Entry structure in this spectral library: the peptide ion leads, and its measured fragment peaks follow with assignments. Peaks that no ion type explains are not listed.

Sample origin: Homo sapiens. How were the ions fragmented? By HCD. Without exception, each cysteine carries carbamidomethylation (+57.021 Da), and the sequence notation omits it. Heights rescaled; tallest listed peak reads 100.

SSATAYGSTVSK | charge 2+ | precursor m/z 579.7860
(129.102 | 8) "y1-18"
(130.086 | 6) "y1-17"
(136.076 | 9) "Imm-Y"
(145.097 | 16) "internal AT-28"
(147.076 | 25) "a2"
(147.113 | 8) "y1"
(155.081 | 9) "internal AT-18"
(157.061 | 40) "b2-18"
(173.092 | 19) "internal AT"
(175.071 | 25) "b2"
(228.098 | 50) "b3-18"
(234.145 | 25) "y2"
(246.108 | 14) "b3"
(329.145 | 20) "b4-18"
(333.213 | 9) "y3"
(347.156 | 13) "b4"
(400.182 | 15) "b5-18"
(418.193 | 7) "b5"
(434.261 | 7) "y4"
(483.748 | 13) "y10-18^2"
(521.294 | 7) "y5"
(563.246 | 5) "b6-18"
(570.780 | 8) "p-18^2"
(741.378 | 100) "y7"
(812.415 | 73) "y8"
(913.463 | 55) "y9"
(984.501 | 27) "y10"
Confidence in the match: 99%

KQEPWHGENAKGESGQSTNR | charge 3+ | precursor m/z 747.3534
(110.072 | 15) "Imm-H"
(175.119 | 10) "y1"
(239.149 | 15) "b2-18"
(240.134 | 21) "b2-17"
(257.160 | 13) "b2"
(258.108 | 10) "internal QE"
(368.193 | 18) "b3-18"
(369.178 | 8) "b3-17"
(386.202 | 27) "b3"
(477.239 | 9) "y4"
(532.264 | 15) "y10^2"
(589.271 | 13) "b10^2"
(624.797 | 10) "y12^2"
(653.321 | 14) "b11^2"
(662.321 | 20) "y6"
(717.829 | 31) "y14^2"
(741.679 | 36) "p-17^3"
(749.351 | 35) "y7"
(786.361 | 33) "y15^2"
(806.390 | 14) "b6"
(879.400 | 10) "y16^2"
(919.421 | 20) "y17-17^2"
(927.926 | 80) "y17^2"
(935.415 | 100) "y9"
(983.444 | 25) "y18-18^2"
(992.449 | 24) "b8"
(1047.974 | 21) "y19-17^2"
(1063.505 | 14) "y10"
(1177.537 | 11) "b10"
(1248.584 | 9) "y12"
(1434.654 | 14) "y14"
Confidence in the match: 99%

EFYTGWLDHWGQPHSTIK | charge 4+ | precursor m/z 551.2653
(159.075 | 42) "internal TG"
(159.091 | 100) "Imm-W"
(216.112 | 39) "internal GW-28"
(237.121 | 60) "internal YT-28"
(244.106 | 47) "internal GW"
(249.122 | 100) "a2"
(253.093 | 24) "internal DH"
(259.107 | 20) "b2-18"
(265.116 | 13) "internal YT"
(277.116 | 14) "b2"
(341.695 | 22) "y6^2"
(366.175 | 12) "internal LDH"
(448.271 | 41) "y4"
(554.608 | 54) "y14^3"
(588.288 | 22) "y15^3"
(595.802 | 58) "y10^2"
(644.810 | 12) "y11-17^2"
(653.317 | 43) "y11^2"
(682.385 | 90) "y6"
(709.857 | 62) "y12^2"
(802.899 | 24) "y13^2"
(831.408 | 81) "y14^2"
(867.459 | 52) "y8"
(1053.551 | 18) "y9"
Confidence in the match: 99%

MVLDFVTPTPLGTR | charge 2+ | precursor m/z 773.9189
(120.080 | 48) "Imm-F"
(201.122 | 10) "internal VT"
(203.120 | 69) "a2"
(219.148 | 17) "internal FV-28"
(229.117 | 8) "internal LD"
(231.115 | 54) "b2"
(247.143 | 19) "internal FV"
(376.185 | 14) "internal LDF"
(459.225 | 23) "b4"
(475.255 | 10) "internal VLDF"
(543.322 | 9) "y5"
(741.420 | 100) "y7"
(842.468 | 99) "y8"
(941.536 | 60) "y9"
(1088.604 | 38) "y10"
(1203.629 | 47) "y11"
(1316.716 | 31) "y12"
Confidence in the match: 99%